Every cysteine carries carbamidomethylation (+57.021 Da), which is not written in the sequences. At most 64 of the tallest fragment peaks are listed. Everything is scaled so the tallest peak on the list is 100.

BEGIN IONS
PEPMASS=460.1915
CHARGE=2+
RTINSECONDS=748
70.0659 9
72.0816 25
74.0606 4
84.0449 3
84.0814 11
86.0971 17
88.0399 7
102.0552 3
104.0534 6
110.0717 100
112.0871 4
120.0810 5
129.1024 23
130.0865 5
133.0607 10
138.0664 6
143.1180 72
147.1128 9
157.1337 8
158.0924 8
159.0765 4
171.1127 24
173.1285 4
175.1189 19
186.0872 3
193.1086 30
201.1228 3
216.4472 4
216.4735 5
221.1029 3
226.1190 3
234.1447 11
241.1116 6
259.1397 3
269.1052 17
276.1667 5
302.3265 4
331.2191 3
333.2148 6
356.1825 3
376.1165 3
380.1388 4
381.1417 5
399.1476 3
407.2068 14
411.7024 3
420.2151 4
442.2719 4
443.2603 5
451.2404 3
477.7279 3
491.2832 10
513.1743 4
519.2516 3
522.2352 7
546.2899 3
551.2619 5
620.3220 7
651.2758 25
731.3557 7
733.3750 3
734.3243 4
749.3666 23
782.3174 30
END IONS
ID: HMEDMTR, 0.99
Modifications: none | Theoretical neutral mass: 918.3688 Da | Backbone bonds with an ion: 6 of 6 | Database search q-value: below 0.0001 | Protein match: Inosine-uridine nucleoside N-ribohydrolase (QR46_3645, A0A132NQQ3) | Organism: Giardia duodenalis
Peaks accounted for: imm(T) = 74.0606, imm(E-H2O) = 84.0449, imm(D) = 88.0399, imm(E) = 102.0552, imm(M) = 104.0534, imm(H) = 110.0717, imm(R-NH3) = 112.0871, y1-NH3 = 158.0924, y1 = 175.1189, a2 = 241.1116, y2-NH3 = 259.1397, b2 = 269.1052, y2 = 276.1667, int. MED = 376.1165, b3-H2O = 380.1388, y3 = 407.2068, b4 = 513.1743, y4 = 522.2352, y5 = 651.2758, y6 = 782.3174
Probably co-isolated: AVEEGTVSK (2+, m/z 460.24): y1 = 147.1128, b2 = 171.1127, y2 = 234.1447, y3 = 333.2148, y5 = 491.2832, y6 = 620.3220, y7 = 749.3666

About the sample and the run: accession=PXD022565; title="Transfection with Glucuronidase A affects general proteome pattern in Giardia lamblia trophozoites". The sample was prepared from Giardia duodenalis assemblage B. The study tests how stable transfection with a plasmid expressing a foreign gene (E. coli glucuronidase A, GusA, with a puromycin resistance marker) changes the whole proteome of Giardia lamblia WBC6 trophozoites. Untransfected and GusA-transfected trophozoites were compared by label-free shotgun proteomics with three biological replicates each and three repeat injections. The sample: strain: WBC6; material: trophozoites; genotype: wild type (untransfected); medium: modified TYI-S-33. Proteins were subjected to digestion with trypsin. Instrument used: Q Exactive HF. Fragmentation used: HCD.